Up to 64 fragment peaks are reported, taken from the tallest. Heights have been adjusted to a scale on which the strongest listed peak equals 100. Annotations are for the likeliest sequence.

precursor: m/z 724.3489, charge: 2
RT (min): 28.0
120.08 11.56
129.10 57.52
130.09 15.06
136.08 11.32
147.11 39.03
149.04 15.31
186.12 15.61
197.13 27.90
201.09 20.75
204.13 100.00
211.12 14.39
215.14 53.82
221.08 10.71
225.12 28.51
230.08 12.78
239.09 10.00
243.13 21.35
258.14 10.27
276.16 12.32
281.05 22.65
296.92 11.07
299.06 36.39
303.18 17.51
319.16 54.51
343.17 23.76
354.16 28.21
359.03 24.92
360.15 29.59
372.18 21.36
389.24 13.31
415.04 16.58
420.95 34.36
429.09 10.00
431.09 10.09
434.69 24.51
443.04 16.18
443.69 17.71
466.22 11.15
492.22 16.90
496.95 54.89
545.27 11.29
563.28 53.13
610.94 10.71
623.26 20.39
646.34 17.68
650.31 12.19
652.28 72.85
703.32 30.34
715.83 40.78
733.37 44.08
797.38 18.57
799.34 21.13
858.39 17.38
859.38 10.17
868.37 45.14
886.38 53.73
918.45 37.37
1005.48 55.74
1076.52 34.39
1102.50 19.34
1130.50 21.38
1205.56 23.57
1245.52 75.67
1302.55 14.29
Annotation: {"147.11": "y1 +K", "276.16": "y2 +E", "389.24": "y3 +L", "646.34": "y6 +GEA", "733.37": "y7 +S", "918.45": "y9 +GQ", "1005.48": "y10 +S", "1076.52": "y11 +A", "1205.56": "y12 +E", "243.13": "b2 +EL", "372.18": "b3 +E", "859.38": "b9", "129.10": "y1-H2O", "130.09": "y1-NH3", "258.14": "y2-H2O", "225.12": "b2-H2O", "354.16": "b3-H2O", "215.14": "a2"}
Peptide: ELEASGQSGEALEK [firm]
Precursor error: -0.4 ppm
Intensity explained: 30%
Observed mass: 1446.683 Da

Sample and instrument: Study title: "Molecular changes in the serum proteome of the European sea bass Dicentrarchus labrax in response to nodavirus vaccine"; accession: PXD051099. Material from Dicentrarchus labrax was analysed. The study characterises the serum proteome of European sea bass by shotgun proteomics and compares serum from fish vaccinated against red-spotted grouper nervous necrosis nodavirus (RGNNV) with serum from unvaccinated fish. Sample conditions: material: blood serum. The sample was digested using trypsin. Instrument of acquisition: Orbitrap Exploris 480.